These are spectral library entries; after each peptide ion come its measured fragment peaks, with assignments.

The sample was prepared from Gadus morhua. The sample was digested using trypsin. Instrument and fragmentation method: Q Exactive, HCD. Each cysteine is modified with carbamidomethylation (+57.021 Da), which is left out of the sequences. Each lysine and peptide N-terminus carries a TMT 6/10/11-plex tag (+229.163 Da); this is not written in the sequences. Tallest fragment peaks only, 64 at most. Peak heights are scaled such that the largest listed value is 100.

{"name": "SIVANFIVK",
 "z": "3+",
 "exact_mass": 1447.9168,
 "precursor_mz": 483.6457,
 "mzs": [110.071, 120.081, 125.221, 125.223, 125.241, 125.251, 125.259, 125.262, 125.269, 125.278, 125.281, 125.288, 125.297, 125.300, 125.319, 136.076, 159.092, 172.071, 175.119, 184.073, 185.165, 186.087, 188.159, 230.170, 233.165, 234.123, 248.180, 262.183, 263.191, 288.134, 317.201, 343.253, 357.218, 371.215, 375.271, 376.275, 400.275, 402.291, 430.285, 473.327, 475.343, 500.882, 501.044, 501.201, 501.358, 514.318, 529.310, 529.354, 547.343, 566.311, 587.313, 588.427, 600.391, 603.369, 604.365, 637.348, 686.439, 713.430, 714.434, 734.379, 774.405, 833.508, 861.502, 1333.365],
 "intensities": [35, 86, 5, 3, 16, 4, 3, 4, 4, 6, 8, 3, 3, 5, 3, 4, 4, 4, 8, 3, 3, 3, 3, 55, 5, 3, 40, 3, 4, 4, 6, 4, 3, 3, 4, 70, 3, 5, 27, 6, 100, 3, 7, 3, 6, 3, 4, 40, 4, 5, 3, 20, 45, 4, 19, 7, 10, 3, 73, 4, 3, 11, 15, 4],
 "assignment": ["", "immonium F", "", "", "", "", "", "", "", "", "", "", "", "", "", "", "", "", "", "", "", "internal AN", "", "whole tag", "", "", "", "", "", "", "b1+", "", "", "", "", "y1+", "", "a2+", "b2+", "", "y2+", "", "", "", "a3+", "", "", "b3+", "", "", "", "y3+", "b4+", "", "", "", "a5+", "", "b5+", "", "", "a6+", "b6+", ""]}
Match probability: 85%
Other candidates: SLVANFIVK (10%)

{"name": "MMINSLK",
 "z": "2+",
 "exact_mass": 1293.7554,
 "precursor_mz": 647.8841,
 "mzs": [110.072, 120.081, 125.245, 125.282, 125.285, 125.301, 136.076, 158.092, 159.092, 173.150, 175.119, 175.156, 176.160, 183.149, 186.153, 188.160, 198.087, 229.167, 230.170, 247.177, 248.181, 301.243, 329.238, 333.215, 343.254, 344.213, 361.210, 365.752, 376.275, 379.749, 380.251, 415.286, 429.284, 464.256, 473.329, 489.360, 490.319, 492.251, 501.061, 520.354, 520.857, 534.352, 534.854, 546.287, 547.341, 576.392, 590.893, 591.396, 605.335, 616.344, 636.392, 659.371, 690.435, 719.379, 759.493, 803.520, 806.411, 919.494, 934.559, 1065.600, 1083.716, 1122.621, 1136.636, 1137.636],
 "intensities": [31, 19, 8, 5, 3, 3, 8, 3, 6, 4, 11, 3, 5, 3, 5, 7, 5, 4, 95, 4, 100, 3, 4, 8, 5, 5, 19, 3, 39, 3, 3, 9, 10, 3, 4, 8, 3, 19, 4, 4, 7, 8, 14, 7, 13, 9, 3, 8, 8, 6, 10, 4, 13, 8, 7, 8, 8, 4, 8, 7, 4, 3, 10, 20],
 "assignment": ["", "", "", "", "", "", "", "", "", "", "", "", "", "", "", "", "", "", "whole tag", "", "", "", "", "a1+", "", "", "b1+", "", "y1+", "", "", "", "", "a2+", "", "y2+", "", "b2+", "", "", "", "", "", "", "", "y3+", "", "", "b3+", "", "", "", "y4+", "b4+", "", "y5+", "b5+", "b6+", "y6+", "", "", "", "", ""]}
Match probability: 99%

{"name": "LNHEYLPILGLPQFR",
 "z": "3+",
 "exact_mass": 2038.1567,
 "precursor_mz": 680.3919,
 "mzs": [110.072, 115.087, 120.081, 125.225, 125.243, 125.264, 125.283, 125.302, 136.076, 158.092, 175.119, 183.149, 197.390, 197.395, 211.144, 226.119, 230.170, 248.181, 283.684, 297.682, 305.161, 315.259, 324.228, 343.254, 348.205, 353.689, 357.181, 362.203, 373.187, 376.275, 381.249, 420.731, 429.737, 434.729, 443.734, 456.338, 457.297, 466.338, 486.279, 487.266, 491.271, 500.277, 501.055, 513.245, 530.272, 547.299, 566.361, 594.356, 660.383, 695.404, 698.466, 717.404, 723.399, 830.489, 858.467, 886.462, 943.572, 971.551, 999.546, 1040.625, 1153.709, 1316.774, 1317.773, 2004.216],
 "intensities": [26, 2, 7, 3, 6, 3, 6, 3, 16, 2, 9, 32, 2, 4, 14, 12, 19, 14, 18, 37, 4, 7, 3, 14, 25, 4, 2, 100, 5, 6, 7, 6, 11, 3, 42, 3, 30, 3, 3, 3, 3, 10, 4, 3, 22, 27, 9, 32, 4, 6, 5, 41, 31, 39, 8, 21, 12, 6, 11, 60, 4, 2, 3, 3],
 "assignment": ["immonium H", "", "immonium F", "", "", "", "", "", "immonium Y", "y1-NH3+", "y1+", "internal LP-CO", "", "", "internal LP", "internal PQ", "whole tag", "", "", "b3++", "y2-NH3+", "a1+", "internal LPI", "b1+", "", "b4-NH3++", "", "b4++", "internal PQF", "", "internal PILG", "", "", "b5-H2O++", "b5++", "", "b2+", "", "", "", "b6-H2O++", "b6++", "", "", "y4-NH3+", "y4+", "a3+", "b3+", "y5+", "a4+", "", "y6+", "b4+", "y7+", "a5+", "b5+", "y8+", "a6+", "b6+", "y9+", "y10+", "y11+", "y11+ isotope", ""]}
Match probability: 99%

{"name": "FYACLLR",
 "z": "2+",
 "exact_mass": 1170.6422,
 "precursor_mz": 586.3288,
 "mzs": [110.072, 112.087, 116.071, 120.081, 125.220, 125.240, 125.259, 125.278, 125.299, 133.043, 136.076, 156.113, 158.092, 159.092, 173.150, 175.119, 176.160, 186.153, 188.160, 197.366, 197.386, 230.170, 247.177, 248.181, 271.177, 274.122, 288.203, 315.259, 329.239, 343.254, 349.244, 351.244, 376.276, 377.239, 395.139, 400.276, 456.339, 473.330, 489.361, 501.041, 513.360, 531.334, 540.302, 556.366, 572.871, 611.339, 614.408, 632.355, 655.434, 680.361, 743.375, 771.370, 793.444, 795.419, 796.514, 856.459, 884.454, 942.486, 999.507, 1013.523, 1014.523, 1015.610, 1016.534, 1017.533],
 "intensities": [33, 4, 5, 24, 4, 10, 4, 7, 6, 13, 12, 3, 9, 7, 5, 46, 5, 4, 6, 5, 5, 73, 4, 100, 7, 3, 5, 4, 3, 9, 8, 4, 22, 13, 5, 7, 4, 3, 4, 5, 5, 3, 14, 4, 10, 23, 4, 5, 5, 12, 12, 39, 3, 14, 4, 6, 16, 11, 4, 11, 33, 3, 31, 32],
 "assignment": ["", "immonium R-NH3", "", "immonium F", "", "", "", "", "", "immonium C(cam)", "immonium Y", "", "y1-NH3+", "", "", "y1+", "", "", "", "", "", "whole tag", "", "", "y2-NH3+", "", "y2+", "", "", "", "a1+", "", "", "b1+", "internal YAC", "", "", "", "", "", "", "", "b2+", "", "", "b3+", "", "y5+", "", "", "a4+", "b4+", "", "y6+", "", "a5+", "b5+", "", "", "", "", "", "", ""]}
Match probability: 99%

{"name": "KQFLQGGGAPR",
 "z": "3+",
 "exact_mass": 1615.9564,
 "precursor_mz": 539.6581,
 "mzs": [110.072, 115.087, 120.081, 125.218, 125.226, 125.229, 125.238, 125.244, 125.246, 125.255, 125.265, 125.276, 125.282, 125.284, 125.294, 125.303, 125.306, 125.324, 136.076, 140.082, 158.092, 175.119, 188.160, 198.355, 198.361, 200.139, 230.170, 248.181, 255.145, 272.171, 280.220, 294.217, 344.249, 358.246, 376.275, 417.783, 431.781, 474.325, 488.322, 500.915, 501.052, 501.075, 501.223, 514.273, 533.985, 534.318, 552.351, 609.373, 625.305, 637.884, 642.331, 659.405, 668.410, 673.401, 722.913, 729.922, 730.422, 731.426, 755.416, 902.483, 1030.543, 1302.706, 1306.731, 1308.725],
 "intensities": [34, 6, 11, 6, 7, 8, 5, 5, 21, 6, 9, 8, 5, 19, 10, 8, 6, 5, 6, 6, 8, 16, 6, 5, 14, 5, 52, 100, 33, 6, 8, 10, 11, 16, 15, 35, 27, 14, 17, 8, 5, 8, 6, 24, 7, 7, 12, 12, 5, 30, 22, 10, 5, 12, 8, 10, 34, 48, 13, 9, 14, 9, 9, 9],
 "assignment": ["", "", "immonium F", "", "", "", "", "", "", "", "", "", "", "", "", "", "", "", "", "", "y1-NH3+", "y1+", "", "", "", "", "whole tag", "", "y2-NH3+", "y2+", "", "b1++", "", "b2++", "", "", "b3++", "", "b4++", "", "", "", "", "y6+", "precursor-NH3+++", "precursor-NH3+++ isotope", "b5++", "b7++", "y7-NH3+", "b8++", "y7+", "", "", "b9++", "", "", "", "", "y8+", "y9+", "y10+", "", "", ""]}
Match probability: 99%